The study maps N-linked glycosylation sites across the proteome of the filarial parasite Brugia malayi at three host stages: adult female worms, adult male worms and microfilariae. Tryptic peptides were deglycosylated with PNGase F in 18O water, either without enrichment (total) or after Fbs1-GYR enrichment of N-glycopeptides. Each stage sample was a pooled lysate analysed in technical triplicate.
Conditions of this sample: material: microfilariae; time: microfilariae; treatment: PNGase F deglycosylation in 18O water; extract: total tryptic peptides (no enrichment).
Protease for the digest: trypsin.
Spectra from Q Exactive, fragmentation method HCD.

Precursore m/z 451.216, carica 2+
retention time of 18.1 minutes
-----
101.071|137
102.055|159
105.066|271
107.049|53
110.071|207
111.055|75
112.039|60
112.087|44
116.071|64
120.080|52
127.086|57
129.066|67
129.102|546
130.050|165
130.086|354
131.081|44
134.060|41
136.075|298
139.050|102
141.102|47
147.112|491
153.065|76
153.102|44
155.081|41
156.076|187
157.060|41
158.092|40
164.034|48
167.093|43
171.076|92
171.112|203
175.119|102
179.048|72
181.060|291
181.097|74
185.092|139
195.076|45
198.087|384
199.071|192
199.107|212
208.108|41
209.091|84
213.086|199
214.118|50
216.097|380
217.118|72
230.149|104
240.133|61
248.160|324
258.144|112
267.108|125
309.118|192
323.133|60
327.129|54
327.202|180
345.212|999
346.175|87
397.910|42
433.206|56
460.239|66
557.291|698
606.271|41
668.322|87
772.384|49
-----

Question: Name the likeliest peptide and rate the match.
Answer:
1. (+42.01)-SSQPDPTK, 99%

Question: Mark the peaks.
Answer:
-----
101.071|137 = imm(Q)
102.055|159 = a1
105.066|271 = ?
107.049|53 = ?
110.071|207 = ?
111.055|75 = ?
112.039|60 = ?
112.087|44 = ?
116.071|64 = ?
120.080|52 = ?
127.086|57 = ?
129.066|67 = ?
129.102|546 = y1-H2O
130.050|165 = b1
130.086|354 = y1-NH3
131.081|44 = ?
134.060|41 = ?
136.075|298 = ?
139.050|102 = ?
141.102|47 = ?
147.112|491 = y1
153.065|76 = ?
153.102|44 = ?
155.081|41 = ?
156.076|187 = ?
157.060|41 = ?
158.092|40 = ?
164.034|48 = ?
167.093|43 = ?
171.076|92 = ?
171.112|203 = ?
175.119|102 = ?
179.048|72 = ?
181.060|291 = ?
181.097|74 = ?
185.092|139 = ?
195.076|45 = ?
198.087|384 = ?
199.071|192 = b2-H2O
199.107|212 = ?
208.108|41 = ?
209.091|84 = ?
213.086|199 = ?
214.118|50 = ?
216.097|380 = ?
217.118|72 = ?
230.149|104 = y2-H2O
240.133|61 = ?
248.160|324 = y2
258.144|112 = ?
267.108|125 = ?
309.118|192 = ?
323.133|60 = ?
327.129|54 = b3-H2O
327.202|180 = y3-H2O
345.212|999 = y3
346.175|87 = ?
397.910|42 = ?
433.206|56 = ?
460.239|66 = y4
557.291|698 = y5
606.271|41 = ?
668.322|87 = y6-NH3
772.384|49 = y7
-----

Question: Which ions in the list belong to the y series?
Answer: y1, y2, y3, y4, y5 and y7.

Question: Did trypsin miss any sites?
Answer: Missed sites: 0.

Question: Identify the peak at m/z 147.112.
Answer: Identity of m/z 147.112: y1 - the last residue (K), charge 1+.

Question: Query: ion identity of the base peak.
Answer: The peak at m/z 345.212 is assigned to y3, which represents the last 3 residues (PTK), charge 1+.